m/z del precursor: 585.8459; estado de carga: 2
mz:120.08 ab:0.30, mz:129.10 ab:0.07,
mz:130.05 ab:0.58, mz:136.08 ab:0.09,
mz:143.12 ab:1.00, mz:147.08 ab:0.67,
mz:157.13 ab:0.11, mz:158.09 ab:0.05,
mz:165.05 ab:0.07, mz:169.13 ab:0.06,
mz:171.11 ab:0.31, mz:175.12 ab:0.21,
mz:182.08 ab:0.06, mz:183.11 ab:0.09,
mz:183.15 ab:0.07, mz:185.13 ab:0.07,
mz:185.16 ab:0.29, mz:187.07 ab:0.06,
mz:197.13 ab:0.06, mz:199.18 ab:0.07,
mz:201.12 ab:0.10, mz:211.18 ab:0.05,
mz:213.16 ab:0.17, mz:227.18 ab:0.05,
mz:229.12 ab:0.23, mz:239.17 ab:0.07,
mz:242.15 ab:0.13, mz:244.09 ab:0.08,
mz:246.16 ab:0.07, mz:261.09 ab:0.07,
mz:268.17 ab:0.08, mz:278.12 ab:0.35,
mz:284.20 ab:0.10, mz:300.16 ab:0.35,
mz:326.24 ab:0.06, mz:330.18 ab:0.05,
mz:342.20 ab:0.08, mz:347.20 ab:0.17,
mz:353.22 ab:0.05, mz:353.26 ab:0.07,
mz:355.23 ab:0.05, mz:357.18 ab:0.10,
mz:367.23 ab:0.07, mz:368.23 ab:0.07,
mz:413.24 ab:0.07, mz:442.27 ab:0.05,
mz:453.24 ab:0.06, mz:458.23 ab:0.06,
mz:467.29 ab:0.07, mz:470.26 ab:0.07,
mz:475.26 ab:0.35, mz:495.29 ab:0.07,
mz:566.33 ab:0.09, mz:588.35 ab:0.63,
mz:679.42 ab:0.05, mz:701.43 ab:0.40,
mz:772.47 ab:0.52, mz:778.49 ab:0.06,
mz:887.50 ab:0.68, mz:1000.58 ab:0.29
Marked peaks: a2 143.12 | y8 887.50 | y5 588.35 | y7 772.47 | y6 701.43 | y4 475.26 | internal LDA 300.16 | b2 171.11 | y9 1000.58 | internal LD 229.12 | y1 175.12 | y3 347.20 | internal LQ 242.15 | internal AL-CO 157.13 | b3 284.20 | internal LD-CO 201.12 | internal ILD 342.20 | internal AL 185.13 | y2 246.16 | internal IL-CO 199.18 | b5 470.26 | y4-NH3 458.23 | internal DA 187.07 | y1-NH3 158.09 | internal IL 227.18 | y3-NH3 330.18 | internal LLQ 355.23
Peptide call: GILDALLQTAR (confidence 99%)
Formula: C51H91N15O16
Calculated mass: 1169.6768 Da
Precursor error: +0.4 ppm
Matched intensity: 60%
Bond coverage: 9 of 10
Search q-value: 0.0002
Taxon: Mus musculus
Measured neutral mass: 1169.677 Da
Order taken from the database: G1-I2

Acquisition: The sample was taken from Mus musculus. The sample: material: kidney mitochondrial membranes; genotype: wild type; health: healthy; time: age 4-5 weeks. Digestion protease: trypsin. Instrument = Q Exactive HF; fragmentation = HCD.